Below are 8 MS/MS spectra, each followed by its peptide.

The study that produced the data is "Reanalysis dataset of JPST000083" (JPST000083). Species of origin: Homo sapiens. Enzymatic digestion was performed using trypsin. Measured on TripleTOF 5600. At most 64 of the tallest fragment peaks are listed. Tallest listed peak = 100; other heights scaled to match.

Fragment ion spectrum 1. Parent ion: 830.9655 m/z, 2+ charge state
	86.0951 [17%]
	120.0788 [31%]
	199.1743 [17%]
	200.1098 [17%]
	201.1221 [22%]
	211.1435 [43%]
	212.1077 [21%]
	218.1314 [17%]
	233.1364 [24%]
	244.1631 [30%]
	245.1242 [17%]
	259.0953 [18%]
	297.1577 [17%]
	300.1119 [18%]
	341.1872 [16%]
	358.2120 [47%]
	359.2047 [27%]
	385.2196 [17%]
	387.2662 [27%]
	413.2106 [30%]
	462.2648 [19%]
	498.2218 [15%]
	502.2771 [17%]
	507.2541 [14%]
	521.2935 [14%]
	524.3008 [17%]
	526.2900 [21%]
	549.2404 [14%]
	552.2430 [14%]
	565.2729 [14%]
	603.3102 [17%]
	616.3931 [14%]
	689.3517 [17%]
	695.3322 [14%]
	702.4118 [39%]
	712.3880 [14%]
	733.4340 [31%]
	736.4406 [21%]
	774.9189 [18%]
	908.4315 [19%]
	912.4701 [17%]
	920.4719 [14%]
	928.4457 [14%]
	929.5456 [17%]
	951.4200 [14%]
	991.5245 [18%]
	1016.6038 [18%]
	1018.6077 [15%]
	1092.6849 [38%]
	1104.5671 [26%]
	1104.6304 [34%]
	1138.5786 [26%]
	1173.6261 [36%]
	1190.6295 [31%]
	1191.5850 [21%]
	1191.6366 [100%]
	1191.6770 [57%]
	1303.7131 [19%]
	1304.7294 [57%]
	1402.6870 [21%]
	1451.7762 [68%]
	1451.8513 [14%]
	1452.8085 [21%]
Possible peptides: {"LPFLSSSNLSLDVLR": "90%"}
Labelled peaks: 358.2120 [b3], 211.1435 [b2], 702.4118 [y6], 1173.6261 [y11-NH3], 1190.6295 [y11], 120.0788 [immonium F], 387.2662 [y3], 1303.7131 [y12], 86.0951 [immonium L/I], 929.5456 [y8]

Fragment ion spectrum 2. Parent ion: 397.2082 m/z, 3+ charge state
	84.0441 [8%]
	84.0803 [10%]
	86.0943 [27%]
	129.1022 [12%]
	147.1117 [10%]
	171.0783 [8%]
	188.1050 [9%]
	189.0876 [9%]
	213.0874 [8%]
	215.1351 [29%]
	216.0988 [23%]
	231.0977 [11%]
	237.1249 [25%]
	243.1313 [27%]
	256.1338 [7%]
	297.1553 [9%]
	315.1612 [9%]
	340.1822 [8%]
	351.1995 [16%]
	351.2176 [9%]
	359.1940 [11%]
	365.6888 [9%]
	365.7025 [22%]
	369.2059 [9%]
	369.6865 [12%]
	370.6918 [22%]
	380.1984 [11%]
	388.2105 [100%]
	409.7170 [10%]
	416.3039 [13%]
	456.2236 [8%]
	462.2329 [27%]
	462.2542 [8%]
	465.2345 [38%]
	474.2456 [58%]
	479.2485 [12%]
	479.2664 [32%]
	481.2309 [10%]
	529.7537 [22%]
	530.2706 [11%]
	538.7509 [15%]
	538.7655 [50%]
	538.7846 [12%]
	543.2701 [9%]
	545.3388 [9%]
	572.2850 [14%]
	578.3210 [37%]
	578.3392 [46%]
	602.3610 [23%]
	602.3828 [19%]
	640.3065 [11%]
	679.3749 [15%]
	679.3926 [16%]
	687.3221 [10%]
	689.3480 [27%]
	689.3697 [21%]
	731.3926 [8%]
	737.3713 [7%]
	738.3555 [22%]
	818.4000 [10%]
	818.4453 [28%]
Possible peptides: {"LEESEGELRK": "99%"}
Labelled peaks: 474.2456 [y8++], 538.7655 [y9++], 465.2345 [y8-H2O++], 215.1351 [a2], 818.4453 [y7], 243.1313 [b2], 86.0943 [immonium L/I], 602.3610 [y5], 529.7537 [y9-H2O++], 416.3039 [y3], 129.1022 [y1-H2O], 409.7170 [y7++], 147.1117 [y1], 84.0803 [immonium K-NH3], 545.3388 [y4], 731.3926 [y6], 84.0441 [immonium E-H2O]

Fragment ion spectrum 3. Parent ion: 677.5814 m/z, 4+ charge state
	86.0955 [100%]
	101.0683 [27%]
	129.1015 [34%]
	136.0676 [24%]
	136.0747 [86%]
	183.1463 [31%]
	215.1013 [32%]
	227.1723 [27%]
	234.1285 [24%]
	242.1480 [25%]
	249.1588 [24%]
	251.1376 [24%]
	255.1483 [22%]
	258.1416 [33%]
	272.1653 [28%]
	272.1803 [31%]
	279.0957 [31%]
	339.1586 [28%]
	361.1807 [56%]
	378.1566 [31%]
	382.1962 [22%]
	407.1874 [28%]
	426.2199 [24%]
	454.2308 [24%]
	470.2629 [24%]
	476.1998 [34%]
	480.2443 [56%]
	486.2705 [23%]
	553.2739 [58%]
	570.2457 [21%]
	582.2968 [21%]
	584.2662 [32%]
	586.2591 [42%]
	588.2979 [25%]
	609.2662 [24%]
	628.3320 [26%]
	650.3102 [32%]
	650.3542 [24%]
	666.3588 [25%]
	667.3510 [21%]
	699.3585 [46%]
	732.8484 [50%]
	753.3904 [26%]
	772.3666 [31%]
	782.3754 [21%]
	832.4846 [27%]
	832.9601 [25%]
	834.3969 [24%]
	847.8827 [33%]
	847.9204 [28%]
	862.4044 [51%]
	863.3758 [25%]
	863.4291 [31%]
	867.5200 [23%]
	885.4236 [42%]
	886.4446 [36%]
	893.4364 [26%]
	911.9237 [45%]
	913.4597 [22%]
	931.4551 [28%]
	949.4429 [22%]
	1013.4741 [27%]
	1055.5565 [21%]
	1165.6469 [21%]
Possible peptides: {"IIQDYYC(+57.02)TLSPLQVQLYEDFAK": "90%"}
Labelled peaks: 86.0955 [immonium L/I], 136.0747 [immonium Y], 480.2443 [y4], 885.4236 [y7], 129.1015 [y1-H2O], 772.3666 [y6], 378.1566 [y6-NH3++], 1013.4741 [y8], 227.1723 [b2], 470.2629 [b4]

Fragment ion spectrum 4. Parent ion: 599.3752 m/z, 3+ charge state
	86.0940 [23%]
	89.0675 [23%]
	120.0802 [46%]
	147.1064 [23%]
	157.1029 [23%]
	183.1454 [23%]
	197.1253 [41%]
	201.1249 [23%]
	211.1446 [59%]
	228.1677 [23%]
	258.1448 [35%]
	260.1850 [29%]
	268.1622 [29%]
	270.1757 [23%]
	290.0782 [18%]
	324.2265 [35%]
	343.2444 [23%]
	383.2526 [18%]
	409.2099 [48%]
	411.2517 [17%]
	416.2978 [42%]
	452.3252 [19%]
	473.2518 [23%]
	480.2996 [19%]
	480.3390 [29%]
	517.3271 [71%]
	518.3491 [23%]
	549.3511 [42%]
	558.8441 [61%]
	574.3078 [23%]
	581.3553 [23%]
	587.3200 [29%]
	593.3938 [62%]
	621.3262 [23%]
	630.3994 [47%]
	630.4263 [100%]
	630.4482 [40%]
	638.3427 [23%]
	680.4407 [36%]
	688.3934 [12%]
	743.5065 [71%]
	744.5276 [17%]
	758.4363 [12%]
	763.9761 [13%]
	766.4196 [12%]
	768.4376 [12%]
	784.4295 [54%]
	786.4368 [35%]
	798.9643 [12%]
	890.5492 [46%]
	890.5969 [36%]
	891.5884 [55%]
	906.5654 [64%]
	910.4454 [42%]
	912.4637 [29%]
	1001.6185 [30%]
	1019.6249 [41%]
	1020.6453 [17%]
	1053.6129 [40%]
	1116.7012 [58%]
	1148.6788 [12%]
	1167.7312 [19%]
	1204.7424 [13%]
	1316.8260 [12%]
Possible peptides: {"VGLPLLSPEFLLTGVLK": "90%"}
Labelled peaks: 630.4263 [y6], 743.5065 [y7], 558.8441 [y10++], 120.0802 [immonium F], 416.2978 [y4], 1019.6249 [y9], 1053.6129 [b10], 890.5969 [y8], 680.4407 [b7], 1001.6185 [y9-H2O], 763.9761 [y14++], 1148.6788 [b11-H2O]

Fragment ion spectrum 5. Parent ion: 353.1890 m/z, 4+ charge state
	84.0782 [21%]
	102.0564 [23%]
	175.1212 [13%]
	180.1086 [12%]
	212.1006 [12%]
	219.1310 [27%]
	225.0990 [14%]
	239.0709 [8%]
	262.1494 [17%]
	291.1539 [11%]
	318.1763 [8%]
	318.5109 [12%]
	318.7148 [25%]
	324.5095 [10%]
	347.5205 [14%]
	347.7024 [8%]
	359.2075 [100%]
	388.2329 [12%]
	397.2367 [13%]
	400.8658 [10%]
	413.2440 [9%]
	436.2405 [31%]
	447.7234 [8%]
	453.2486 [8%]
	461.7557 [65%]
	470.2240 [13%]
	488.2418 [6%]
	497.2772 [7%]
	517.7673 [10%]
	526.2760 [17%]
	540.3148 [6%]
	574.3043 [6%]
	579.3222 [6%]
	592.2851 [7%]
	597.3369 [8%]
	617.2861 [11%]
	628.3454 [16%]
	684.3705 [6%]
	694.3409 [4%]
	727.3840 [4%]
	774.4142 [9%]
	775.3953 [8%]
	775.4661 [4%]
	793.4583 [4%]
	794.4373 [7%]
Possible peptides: {"KKPNPVEEEPSR": "90%"}
Labelled peaks: 359.2075 [y3], 461.7557 [b8++], 102.0564 [immonium E], 526.2760 [b9++], 262.1494 [y2], 175.1212 [y1], 397.2367 [b7++], 180.1086 [y3++], 388.2329 [b7-H2O++], 617.2861 [y5], 517.7673 [b9-NH3++], 453.2486 [b8-NH3++], 488.2418 [y4], 793.4583 [b7]

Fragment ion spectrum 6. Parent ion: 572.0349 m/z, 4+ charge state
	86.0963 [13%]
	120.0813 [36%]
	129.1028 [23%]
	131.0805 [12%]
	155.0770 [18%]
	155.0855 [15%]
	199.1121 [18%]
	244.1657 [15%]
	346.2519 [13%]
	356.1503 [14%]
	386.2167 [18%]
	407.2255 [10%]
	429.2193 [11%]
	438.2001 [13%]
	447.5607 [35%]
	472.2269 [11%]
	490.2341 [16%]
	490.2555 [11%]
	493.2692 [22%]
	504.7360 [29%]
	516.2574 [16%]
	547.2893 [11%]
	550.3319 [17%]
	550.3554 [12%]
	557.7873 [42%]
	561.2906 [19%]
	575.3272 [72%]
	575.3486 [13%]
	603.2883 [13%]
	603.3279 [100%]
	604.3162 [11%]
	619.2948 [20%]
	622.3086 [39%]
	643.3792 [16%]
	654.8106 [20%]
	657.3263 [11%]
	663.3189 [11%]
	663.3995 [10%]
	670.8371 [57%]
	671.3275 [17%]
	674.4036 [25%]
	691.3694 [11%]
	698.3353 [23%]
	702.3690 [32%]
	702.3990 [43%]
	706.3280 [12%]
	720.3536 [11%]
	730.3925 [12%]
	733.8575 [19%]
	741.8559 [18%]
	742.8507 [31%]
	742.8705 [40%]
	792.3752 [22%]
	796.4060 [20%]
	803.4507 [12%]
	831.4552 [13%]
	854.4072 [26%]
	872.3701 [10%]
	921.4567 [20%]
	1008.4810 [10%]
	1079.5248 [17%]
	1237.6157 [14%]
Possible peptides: {"ERFGIVTSSAGTGTTEDTEAKK": "90%"}
Labelled peaks: 603.3279 [b5], 702.3990 [b6], 120.0813 [immonium F], 674.4036 [a6], 129.1028 [y1-H2O], 698.3353 [y14++], 792.3752 [y16++], 619.2948 [y12++], 921.4567 [y8], 654.8106 [y13++], 741.8559 [y15++], 1079.5248 [y10], 490.2341 [b4], 516.2574 [b10-NH3++], 86.0963 [immonium L/I], 803.4507 [b7], 472.2269 [b4-H2O], 691.3694 [y6]

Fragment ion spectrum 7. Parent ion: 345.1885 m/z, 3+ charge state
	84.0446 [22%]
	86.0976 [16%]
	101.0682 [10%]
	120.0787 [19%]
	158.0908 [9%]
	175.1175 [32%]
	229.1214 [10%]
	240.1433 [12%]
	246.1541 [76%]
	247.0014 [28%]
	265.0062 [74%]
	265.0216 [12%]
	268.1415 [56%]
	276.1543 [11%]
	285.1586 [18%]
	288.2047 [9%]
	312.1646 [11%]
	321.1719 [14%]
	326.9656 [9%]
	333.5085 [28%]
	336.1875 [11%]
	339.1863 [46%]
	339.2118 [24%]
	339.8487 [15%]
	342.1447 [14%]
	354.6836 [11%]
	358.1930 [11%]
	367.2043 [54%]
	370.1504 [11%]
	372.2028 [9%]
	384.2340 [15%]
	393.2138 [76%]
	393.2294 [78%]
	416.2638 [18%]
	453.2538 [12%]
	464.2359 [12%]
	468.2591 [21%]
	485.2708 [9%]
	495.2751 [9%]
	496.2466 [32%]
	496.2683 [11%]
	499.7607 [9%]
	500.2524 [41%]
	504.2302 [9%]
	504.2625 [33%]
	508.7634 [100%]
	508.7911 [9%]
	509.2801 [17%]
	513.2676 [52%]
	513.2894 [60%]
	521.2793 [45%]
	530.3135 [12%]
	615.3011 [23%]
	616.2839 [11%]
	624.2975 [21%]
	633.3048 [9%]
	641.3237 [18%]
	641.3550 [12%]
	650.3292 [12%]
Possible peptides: {"QRVEQFAR": "99%"}
Labelled peaks: 393.2294 [y3], 246.1541 [y2], 268.1415 [b2-NH3], 367.2043 [b3-NH3], 339.1863 [parent-H2O+++], 521.2793 [y4], 504.2625 [y4-NH3], 175.1175 [y1], 496.2466 [b4-NH3], 84.0446 [immonium E-H2O], 120.0787 [immonium F], 641.3237 [b5], 384.2340 [b3], 321.1719 [b5++], 650.3292 [y5], 453.2538 [y7++], 312.1646 [b5-H2O++], 633.3048 [y5-NH3], 495.2751 [b4-H2O], 158.0908 [y1-NH3]

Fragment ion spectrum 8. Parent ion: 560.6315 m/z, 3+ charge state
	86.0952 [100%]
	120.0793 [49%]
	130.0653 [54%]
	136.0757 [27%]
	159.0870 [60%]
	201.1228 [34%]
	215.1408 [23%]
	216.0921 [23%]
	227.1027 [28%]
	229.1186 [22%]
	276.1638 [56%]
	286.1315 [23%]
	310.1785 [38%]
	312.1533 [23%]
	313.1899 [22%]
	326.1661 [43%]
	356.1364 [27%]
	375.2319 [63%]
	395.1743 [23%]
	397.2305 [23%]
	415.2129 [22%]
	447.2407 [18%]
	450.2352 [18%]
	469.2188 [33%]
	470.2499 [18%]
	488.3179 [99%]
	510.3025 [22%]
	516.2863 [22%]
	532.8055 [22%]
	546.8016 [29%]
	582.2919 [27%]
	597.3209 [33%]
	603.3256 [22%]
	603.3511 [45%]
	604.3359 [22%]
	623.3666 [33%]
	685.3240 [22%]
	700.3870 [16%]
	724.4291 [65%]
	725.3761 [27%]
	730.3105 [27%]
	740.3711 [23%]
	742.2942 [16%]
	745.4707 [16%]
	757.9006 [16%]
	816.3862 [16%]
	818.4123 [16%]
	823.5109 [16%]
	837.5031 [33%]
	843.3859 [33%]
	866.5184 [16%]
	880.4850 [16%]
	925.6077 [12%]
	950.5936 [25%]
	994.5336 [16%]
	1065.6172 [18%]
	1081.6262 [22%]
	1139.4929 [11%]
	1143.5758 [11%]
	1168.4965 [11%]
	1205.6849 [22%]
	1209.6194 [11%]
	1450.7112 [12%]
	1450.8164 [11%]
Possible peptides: {"SADPEVMLLTLSLYK": "90%"}
Labelled peaks: 86.0952 [immonium L/I], 724.4291 [y6], 310.1785 [y2], 623.3666 [y5], 837.5031 [y7], 843.3859 [b8], 136.0757 [immonium Y], 730.3105 [b7], 950.5936 [y8], 532.8055 [y9-NH3++], 1081.6262 [y9]